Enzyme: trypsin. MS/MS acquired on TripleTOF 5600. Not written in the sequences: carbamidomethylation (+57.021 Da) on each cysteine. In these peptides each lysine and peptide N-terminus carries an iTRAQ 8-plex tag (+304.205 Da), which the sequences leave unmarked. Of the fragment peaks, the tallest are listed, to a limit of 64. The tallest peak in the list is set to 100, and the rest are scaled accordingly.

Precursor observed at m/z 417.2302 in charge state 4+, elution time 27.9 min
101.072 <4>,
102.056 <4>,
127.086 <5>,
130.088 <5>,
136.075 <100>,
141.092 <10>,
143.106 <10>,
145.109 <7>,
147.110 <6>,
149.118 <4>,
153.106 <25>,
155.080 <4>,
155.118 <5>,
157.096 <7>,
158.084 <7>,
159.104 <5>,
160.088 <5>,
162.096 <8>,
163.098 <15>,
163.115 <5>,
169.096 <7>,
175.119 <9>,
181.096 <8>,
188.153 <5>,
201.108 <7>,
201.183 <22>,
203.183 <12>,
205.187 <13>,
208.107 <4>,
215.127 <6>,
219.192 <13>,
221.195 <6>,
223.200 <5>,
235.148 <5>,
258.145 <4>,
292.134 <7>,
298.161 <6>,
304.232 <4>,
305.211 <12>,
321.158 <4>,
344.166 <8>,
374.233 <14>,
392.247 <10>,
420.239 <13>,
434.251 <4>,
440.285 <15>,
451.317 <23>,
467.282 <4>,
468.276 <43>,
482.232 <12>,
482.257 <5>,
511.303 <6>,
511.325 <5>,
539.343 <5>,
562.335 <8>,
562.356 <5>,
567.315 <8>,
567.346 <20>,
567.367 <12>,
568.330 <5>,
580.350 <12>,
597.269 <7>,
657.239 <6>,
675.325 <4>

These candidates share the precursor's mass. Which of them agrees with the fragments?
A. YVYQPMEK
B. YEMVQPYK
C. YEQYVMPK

Answer: A

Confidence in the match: confident
Identified fragments:
m/z 136.075: imm(Y)
m/z 468.276: b1
m/z 451.317: y1
m/z 567.346: b2
m/z 440.285: a1
m/z 305.211: tag ion
m/z 580.350: y2
m/z 539.343: a2
m/z 562.356: y2-H2O
m/z 102.056: imm(E)
m/z 101.072: imm(Q)